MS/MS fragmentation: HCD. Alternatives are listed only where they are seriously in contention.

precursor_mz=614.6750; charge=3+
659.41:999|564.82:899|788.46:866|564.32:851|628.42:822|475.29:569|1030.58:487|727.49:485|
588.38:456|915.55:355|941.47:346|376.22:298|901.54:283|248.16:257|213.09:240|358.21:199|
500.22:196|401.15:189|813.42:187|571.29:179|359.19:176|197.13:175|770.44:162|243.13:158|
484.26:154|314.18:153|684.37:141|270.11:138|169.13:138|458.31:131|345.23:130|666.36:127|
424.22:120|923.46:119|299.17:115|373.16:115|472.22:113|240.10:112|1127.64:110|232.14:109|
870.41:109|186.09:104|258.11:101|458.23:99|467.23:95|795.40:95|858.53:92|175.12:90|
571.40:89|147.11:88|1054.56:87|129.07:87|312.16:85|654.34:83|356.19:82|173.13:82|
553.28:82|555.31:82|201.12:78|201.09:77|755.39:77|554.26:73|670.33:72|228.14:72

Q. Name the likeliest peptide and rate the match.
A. LGQGQSLEQLEALVQTK
Chance of being right: 99%

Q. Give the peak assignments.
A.
| m/z | ion |
|---|---|
| 147.11 | y1+ |
| 173.13 | internal SL-CO |
| 186.09 | internal GQ |
| 201.09 | internal EA |
| 201.12 | internal SL |
| 228.14 | internal VQ |
| 240.10 | internal EQ-H2O |
| 243.13 | internal LE |
| 248.16 | y2+ |
| 258.11 | internal EQ |
| 299.17 | b3+ |
| 314.18 | internal LEA |
| 356.19 | b4+ |
| 358.21 | y3-H2O+ |
| 359.19 | y3-NH3+ |
| 376.22 | y3+ |
| 458.23 | internal QSLE |
| 467.23 | b5-NH3+ |
| 475.29 | y4+ |
| 484.26 | b5+ |
| 553.28 | b6-H2O+ |
| 554.26 | b6-NH3+ |
| 588.38 | y5+ |
| 659.41 | y6+ |
| 666.36 | b7-H2O+ |
| 684.37 | b7+ |
| 770.44 | y7-H2O+ |
| 788.46 | y7+ |
| 795.40 | b8-H2O+ |
| 813.42 | b8+ |
| 901.54 | y8+ |
| 923.46 | b9-H2O+ |
| 941.47 | b9+ |
| 1054.56 | b10+ |

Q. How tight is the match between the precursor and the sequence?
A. Theoretical m/z 614.6704; mass error +7.4 ppm.